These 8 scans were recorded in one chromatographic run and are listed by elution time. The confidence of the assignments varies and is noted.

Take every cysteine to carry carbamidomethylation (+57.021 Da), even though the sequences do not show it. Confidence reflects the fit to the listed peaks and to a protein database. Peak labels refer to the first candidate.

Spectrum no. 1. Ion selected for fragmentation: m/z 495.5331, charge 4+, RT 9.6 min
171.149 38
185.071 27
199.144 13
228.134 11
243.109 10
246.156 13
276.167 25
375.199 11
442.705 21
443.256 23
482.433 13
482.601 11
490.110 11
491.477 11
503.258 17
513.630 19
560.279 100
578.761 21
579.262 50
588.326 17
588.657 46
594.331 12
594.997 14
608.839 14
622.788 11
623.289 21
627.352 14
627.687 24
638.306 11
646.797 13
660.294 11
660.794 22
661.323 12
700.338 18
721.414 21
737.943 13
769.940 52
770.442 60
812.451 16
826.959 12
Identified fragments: 171.15 [a2], 199.14 [b2], 513.63 [y14 3+], 594.33 [y16 3+], 608.84 [y11 2+], 627.35 [y17 3+], 627.69 [y17 3+ 13C], 721.41 [y13 2+], 737.94 [y14-CH4SO 2+], 769.94 [y14 2+], 770.44 [y14 2+ 13C], 826.96 [y15 2+]
Top candidate: VVQNPPKPVM(ox)TTRPTAVK
Match probability: 90%
Modifications: oxidation on M10; Formula: C87H151N25O25S; Backbone bonds with an ion: 6 of 17; Organism: Homo sapiens; Neutral mass: 1978.103 Da

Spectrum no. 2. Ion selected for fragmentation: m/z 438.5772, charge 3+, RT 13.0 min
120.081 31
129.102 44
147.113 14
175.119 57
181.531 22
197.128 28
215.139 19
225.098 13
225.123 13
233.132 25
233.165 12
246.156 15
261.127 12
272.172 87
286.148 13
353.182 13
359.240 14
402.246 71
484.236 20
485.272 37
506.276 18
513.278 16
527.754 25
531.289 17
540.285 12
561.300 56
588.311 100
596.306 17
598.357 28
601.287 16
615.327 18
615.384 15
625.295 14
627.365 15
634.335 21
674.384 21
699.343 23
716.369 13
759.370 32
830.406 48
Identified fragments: 175.12 [y1], 286.15 [y6-NH3 2+], 402.25 [y4], 485.27 [b4], 513.28 [y5-H2O], 531.29 [y5], 561.30 [b11-H2O 2+], 588.31 [y6], 598.36 [b5], 699.34 [y7-NH3], 716.37 [y7]
Top candidate: KVQELQGEGGIR
Match probability: 99%
Modifications: none; Formula: C55H96N18O19; Backbone bonds with an ion: 6 of 11; Organism: Homo sapiens; Neutral mass: 1312.710 Da

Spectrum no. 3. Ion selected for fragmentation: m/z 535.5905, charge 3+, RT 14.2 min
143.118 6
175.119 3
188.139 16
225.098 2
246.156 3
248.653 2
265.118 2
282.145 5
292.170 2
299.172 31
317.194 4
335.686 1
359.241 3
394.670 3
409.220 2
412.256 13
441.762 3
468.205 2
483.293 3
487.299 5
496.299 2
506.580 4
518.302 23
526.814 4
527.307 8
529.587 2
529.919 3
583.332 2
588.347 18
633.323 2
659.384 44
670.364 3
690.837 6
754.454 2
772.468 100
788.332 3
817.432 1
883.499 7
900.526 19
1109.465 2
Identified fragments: 175.12 [y1], 225.10 [b2], 246.16 [y2], 248.65 [y4 2+], 292.17 [y5 2+], 335.69 [y6 2+], 359.24 [y3], 394.67 [b6 2+], 409.22 [y7 2+], 468.21 [b7 2+], 496.30 [y4], 506.58 [y12 3+], 529.59 [p-H2O 3+], 529.92 [p-NH3 3+], 583.33 [y5], 633.32 [y10 2+], 670.36 [y6], 690.84 [y11 2+], 788.33 [b6], 817.43 [y7], 1109.47 [b9]
Top candidate: SHDRYEFSSHIAR
Match probability: 90%
Modifications: none; Formula: C69H101N23O22; Backbone bonds with an ion: 10 of 12; Organism: Homo sapiens; Neutral mass: 1603.750 Da

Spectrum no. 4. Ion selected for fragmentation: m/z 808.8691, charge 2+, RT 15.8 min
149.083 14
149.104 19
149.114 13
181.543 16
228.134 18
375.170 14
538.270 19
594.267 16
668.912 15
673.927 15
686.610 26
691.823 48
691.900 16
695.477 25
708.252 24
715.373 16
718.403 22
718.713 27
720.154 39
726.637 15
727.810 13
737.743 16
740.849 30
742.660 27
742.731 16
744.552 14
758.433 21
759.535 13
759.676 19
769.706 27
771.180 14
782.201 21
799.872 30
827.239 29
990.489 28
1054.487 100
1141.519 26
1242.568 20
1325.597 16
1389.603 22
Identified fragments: 228.13 [b2], 375.17 [b3], 538.27 [y4], 990.49 [y10-CH4SO], 1054.49 [y10], 1141.52 [y11], 1242.57 [y12], 1325.60 [y13-CH4SO], 1389.60 [y13]
Top candidate: VQM(ox)TSPSSTGSPM(ox)FK
Match probability: 90%
Modifications: oxidation on M3 and oxidation on M13; Formula: C67H109N17O25S2; Backbone bonds with an ion: 5 of 14; Organism: Homo sapiens; Neutral mass: 1615.724 Da

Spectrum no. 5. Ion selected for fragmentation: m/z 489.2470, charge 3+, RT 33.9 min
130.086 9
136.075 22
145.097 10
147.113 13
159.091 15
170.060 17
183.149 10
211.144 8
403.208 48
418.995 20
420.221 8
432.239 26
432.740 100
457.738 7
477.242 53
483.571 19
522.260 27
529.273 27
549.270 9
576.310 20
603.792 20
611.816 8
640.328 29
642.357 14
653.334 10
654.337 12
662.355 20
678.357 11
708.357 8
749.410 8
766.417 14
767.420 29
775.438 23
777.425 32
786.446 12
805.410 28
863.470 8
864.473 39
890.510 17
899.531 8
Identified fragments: 130.09 [y1-NH3], 136.08 [imm. Y], 147.11 [y1], 159.09 [imm. W], 483.57 [p-NH3 3+], 611.82 [y10 2+], 640.33 [y11 2+], 786.45 [y7], 899.53 [y8]
Top candidate: WGYCLGERPTVK
Match probability: 90%
Modifications: only the fixed ones; Formula: C66H100N18O18S; Backbone bonds with an ion: 5 of 11; Organism: Homo sapiens; Neutral mass: 1464.719 Da

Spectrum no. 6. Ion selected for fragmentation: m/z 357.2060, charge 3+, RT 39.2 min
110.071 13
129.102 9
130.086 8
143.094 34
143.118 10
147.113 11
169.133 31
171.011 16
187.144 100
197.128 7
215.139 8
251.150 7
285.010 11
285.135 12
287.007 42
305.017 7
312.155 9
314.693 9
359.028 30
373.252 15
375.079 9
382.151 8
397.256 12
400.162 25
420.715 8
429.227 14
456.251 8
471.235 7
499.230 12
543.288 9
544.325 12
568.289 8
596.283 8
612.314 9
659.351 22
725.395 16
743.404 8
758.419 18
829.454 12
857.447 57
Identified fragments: 110.07 [imm. H], 129.10 [y1-H2O], 130.09 [y1-NH3], 147.11 [y1], 187.14 [a2], 197.13 [b2-H2O], 215.14 [b2], 312.16 [int(PVD)], 397.26 [y3], 400.16 [int(DFH)], 499.23 [int(VDFH)], 544.33 [y4], 596.28 [int(PVDFH)], 659.35 [y5], 758.42 [y6]
Top candidate: TLPVDFHIK
Match probability: 99%
Modifications: none; Formula: C51H80N12O13; Backbone bonds with an ion: 6 of 8; Organism: Homo sapiens; Neutral mass: 1068.596 Da

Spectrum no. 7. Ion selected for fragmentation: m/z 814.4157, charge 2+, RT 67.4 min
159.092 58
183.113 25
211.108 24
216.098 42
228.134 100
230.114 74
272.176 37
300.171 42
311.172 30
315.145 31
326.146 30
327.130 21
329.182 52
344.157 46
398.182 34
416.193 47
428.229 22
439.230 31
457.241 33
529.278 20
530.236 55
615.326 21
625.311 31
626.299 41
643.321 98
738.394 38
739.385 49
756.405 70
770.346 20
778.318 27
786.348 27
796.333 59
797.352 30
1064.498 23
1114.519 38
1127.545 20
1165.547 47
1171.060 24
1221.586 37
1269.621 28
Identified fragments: -
Top candidate: unassigned
Neutral mass: 1626.817 Da

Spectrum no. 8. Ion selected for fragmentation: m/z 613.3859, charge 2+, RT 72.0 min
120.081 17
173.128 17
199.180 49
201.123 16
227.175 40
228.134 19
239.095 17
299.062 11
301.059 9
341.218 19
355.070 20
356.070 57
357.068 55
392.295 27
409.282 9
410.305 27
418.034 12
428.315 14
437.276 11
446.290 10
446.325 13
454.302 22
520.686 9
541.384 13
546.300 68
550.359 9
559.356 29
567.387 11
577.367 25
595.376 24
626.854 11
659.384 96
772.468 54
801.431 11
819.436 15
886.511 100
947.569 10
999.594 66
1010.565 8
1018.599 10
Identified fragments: 173.13 [int(IS-CO)], 199.18 [a2], 201.12 [int(IS)], 227.18 [b2], 228.13 [int(LN)], 341.22 [int(LLN)], 437.28 [b4-NH3], 454.30 [b4], 546.30 [y5], 550.36 [b5-NH3], 567.39 [b5], 659.38 [y6], 772.47 [y7], 886.51 [y8], 999.59 [y9]
Top candidate: LLLNLISQVGR
Match probability: 99%
Modifications: none; Formula: C55H100N16O15; Backbone bonds with an ion: 5 of 10; Organism: Homo sapiens; Neutral mass: 1224.757 Da

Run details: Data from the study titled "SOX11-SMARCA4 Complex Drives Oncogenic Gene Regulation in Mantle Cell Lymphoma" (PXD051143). Organism: Homo sapiens. Conditions of this sample: strain: JVM2; material: nuclear protein extract; genotype: BioID2 only (control); treatment: doxycycline 0.1 ug/mL and biotin 50 uM; time: 24 h; extract: streptavidin pull-down of biotinylated proteins. The sample was digested using trypsin. Spectra were recorded on Orbitrap Fusion Lumos using HCD fragmentation.